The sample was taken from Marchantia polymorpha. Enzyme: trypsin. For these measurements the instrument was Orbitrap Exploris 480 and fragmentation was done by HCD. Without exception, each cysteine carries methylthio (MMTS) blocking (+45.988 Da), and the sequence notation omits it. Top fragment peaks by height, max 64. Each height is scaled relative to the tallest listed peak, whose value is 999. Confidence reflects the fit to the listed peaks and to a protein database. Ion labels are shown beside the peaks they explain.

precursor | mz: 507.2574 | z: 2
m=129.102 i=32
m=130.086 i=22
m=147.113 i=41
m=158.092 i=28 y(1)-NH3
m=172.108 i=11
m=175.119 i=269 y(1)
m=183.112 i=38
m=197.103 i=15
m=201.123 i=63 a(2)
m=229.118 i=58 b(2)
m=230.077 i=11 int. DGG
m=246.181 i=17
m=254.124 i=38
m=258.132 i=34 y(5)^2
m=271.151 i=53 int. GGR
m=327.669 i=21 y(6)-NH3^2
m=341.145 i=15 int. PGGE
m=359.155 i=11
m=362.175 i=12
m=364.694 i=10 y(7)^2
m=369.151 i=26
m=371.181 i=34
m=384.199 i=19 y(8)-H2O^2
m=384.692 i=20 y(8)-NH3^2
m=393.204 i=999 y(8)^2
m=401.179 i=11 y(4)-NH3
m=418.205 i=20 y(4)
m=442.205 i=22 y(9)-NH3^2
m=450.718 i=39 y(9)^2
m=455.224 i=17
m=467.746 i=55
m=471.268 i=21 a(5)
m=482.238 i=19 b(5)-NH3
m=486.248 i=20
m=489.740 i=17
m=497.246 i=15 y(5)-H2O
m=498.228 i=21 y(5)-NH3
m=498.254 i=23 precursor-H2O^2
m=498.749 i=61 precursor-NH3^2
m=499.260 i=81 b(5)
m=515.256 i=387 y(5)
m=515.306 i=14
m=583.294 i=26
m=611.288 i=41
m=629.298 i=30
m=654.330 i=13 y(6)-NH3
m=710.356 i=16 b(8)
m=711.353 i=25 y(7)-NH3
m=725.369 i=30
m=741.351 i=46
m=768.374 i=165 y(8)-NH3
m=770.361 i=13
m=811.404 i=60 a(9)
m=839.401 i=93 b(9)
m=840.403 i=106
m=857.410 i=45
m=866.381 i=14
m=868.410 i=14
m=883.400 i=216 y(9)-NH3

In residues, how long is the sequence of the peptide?
10 amino acid residues.

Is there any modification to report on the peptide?
The answer is no.

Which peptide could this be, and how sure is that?
LDGGRPGGER
Match confidence: almost certain

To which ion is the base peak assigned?
It is y(8)^2 at m/z 393.204: the last 8 residues (GGRPGGER), charge 2+.

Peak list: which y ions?
y1, y4, y5, y7, y8 and y9.

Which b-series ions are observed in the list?
b2, b5, b8 and b9.